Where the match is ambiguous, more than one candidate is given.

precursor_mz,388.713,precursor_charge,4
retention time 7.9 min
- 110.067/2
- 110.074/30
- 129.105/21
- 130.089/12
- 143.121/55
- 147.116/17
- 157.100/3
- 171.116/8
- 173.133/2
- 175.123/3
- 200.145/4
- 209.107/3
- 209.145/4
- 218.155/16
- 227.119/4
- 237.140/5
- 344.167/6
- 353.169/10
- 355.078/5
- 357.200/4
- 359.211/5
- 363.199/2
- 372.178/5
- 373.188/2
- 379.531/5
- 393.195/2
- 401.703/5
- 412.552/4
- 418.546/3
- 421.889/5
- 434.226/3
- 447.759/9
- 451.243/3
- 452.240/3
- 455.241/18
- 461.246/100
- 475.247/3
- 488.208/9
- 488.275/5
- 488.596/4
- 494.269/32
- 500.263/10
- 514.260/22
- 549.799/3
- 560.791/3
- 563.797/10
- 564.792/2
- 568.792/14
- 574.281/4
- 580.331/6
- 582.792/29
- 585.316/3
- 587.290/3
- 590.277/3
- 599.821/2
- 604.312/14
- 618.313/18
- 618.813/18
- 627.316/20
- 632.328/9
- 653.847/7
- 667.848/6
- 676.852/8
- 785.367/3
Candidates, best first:
#1 LEAFVRM(+15.99)IGSSVAR (unlikely)
Precursor neutral mass: 1550.823 Da
Labelled peaks: 461.246 is b4 | 604.312 is b11^2+ | 653.847 is b12^2+ | 560.791 is b10^2+

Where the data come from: Organism of origin: Mus musculus. Sample details: material: retina; genotype: Pde6b rd10 homozygous; health: retinitis pigmentosa model; time: postnatal day 38; setting: dark rearing to postnatal day 28, then cyclic light rearing for 9 days; sex: male. Proteolytic enzyme: trypsin. MS/MS on Q Exactive, fragmentation by HCD.